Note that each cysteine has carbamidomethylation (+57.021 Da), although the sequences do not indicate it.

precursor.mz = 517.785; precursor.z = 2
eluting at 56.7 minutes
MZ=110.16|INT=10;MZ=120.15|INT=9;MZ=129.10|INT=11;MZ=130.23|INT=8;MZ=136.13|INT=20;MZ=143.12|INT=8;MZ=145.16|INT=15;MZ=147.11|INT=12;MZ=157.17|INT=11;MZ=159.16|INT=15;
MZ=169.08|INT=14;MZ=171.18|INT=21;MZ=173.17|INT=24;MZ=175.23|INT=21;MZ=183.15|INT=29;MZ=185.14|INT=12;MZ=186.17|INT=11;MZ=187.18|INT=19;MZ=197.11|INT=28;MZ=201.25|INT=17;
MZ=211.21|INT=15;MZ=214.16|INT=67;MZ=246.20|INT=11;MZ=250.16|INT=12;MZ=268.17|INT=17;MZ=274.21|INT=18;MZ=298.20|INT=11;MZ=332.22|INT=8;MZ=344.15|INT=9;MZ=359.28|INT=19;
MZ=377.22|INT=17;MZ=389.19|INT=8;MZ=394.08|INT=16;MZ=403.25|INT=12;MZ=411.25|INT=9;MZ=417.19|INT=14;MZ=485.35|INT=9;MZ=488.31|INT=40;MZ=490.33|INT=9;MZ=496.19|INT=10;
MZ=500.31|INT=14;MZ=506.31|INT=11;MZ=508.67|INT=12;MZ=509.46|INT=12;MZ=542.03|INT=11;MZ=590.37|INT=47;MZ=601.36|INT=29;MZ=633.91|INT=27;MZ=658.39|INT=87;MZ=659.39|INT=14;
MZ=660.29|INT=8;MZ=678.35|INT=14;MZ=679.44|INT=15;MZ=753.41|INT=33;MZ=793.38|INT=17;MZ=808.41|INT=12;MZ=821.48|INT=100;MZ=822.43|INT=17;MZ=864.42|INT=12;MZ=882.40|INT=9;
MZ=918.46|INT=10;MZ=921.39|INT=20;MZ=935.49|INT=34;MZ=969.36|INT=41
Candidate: VNYGLELAR
How sure: secure, 99%
PTMs: none
Monoisotopic mass: 1033.5556 Da
Intensity explained: 45%
Precursor neutral mass: 1033.555 Da
Order taken from the database: none
Annotated peaks: immonium Y = 136.13, y1-H2O = 157.17, y1 = 175.23, b2-NH3 = 197.11, b2 = 214.16, y2 = 246.20, y3 = 359.28, b3 = 377.22, y7++ = 411.25, b4-NH3 = 417.19, y4 = 488.31, precursor-H2O++ = 508.67, y5 = 601.36, y6 = 658.39, y6 M+1 = 659.39, y7 = 821.48, y7 M+1 = 822.43, y8-NH3 = 918.46, y8 = 935.49

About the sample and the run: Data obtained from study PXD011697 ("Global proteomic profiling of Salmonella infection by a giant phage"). Taxonomy: Salmonella phage SPN3US. The sample: material: cells; medium: M9CA medium with glucose. Cleaved with trypsin. The instrument was Orbitrap Fusion Lumos. Fragment tolerance: 0.5 m/z.